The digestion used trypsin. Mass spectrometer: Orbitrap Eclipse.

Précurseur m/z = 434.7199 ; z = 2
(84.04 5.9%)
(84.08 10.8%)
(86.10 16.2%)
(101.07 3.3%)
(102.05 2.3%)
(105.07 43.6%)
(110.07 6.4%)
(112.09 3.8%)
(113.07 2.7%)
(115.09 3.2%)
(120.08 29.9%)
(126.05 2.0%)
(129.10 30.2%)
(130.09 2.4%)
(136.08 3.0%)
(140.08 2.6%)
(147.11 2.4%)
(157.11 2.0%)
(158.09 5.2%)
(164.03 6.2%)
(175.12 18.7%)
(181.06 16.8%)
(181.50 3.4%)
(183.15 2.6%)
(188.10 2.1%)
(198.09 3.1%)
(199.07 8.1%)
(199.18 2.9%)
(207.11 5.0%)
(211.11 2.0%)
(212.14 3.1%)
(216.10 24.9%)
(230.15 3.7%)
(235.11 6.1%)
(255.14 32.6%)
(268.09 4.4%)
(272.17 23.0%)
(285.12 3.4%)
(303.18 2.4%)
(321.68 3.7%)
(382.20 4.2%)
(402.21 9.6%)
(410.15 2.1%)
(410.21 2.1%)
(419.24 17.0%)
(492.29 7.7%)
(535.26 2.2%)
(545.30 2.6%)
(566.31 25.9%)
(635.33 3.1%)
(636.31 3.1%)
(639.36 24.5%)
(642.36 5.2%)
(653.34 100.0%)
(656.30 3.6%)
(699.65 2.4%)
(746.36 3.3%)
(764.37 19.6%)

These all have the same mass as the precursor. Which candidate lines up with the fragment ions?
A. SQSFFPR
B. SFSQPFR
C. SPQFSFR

Select A (SQSFFPR). A count of matched b and y ions gives 6 for A, 3 for B and 1 for C.

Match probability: 0.99
Explained peaks: Q-NH3 immonium 84.04 | Q immonium 101.07 | R-NH3 immonium 112.09 | F immonium 120.08 | y1-H2O 157.11 | y1-NH3 158.09 | y1 175.12 | a2 188.10 | b2-H2O 198.09 | b2-NH3 199.07 | internal SF-CO 207.11 | b2 216.10 | internal SF 235.11 | y2-NH3 255.14 | y2 272.17 | b3-H2O 285.12 | y6-H2O 2+ 382.20 | y3-NH3 402.21 | y3 419.24 | y4 566.31 | y5-H2O 635.33 | y5-NH3 636.31 | y5 653.34 | y6-NH3 764.37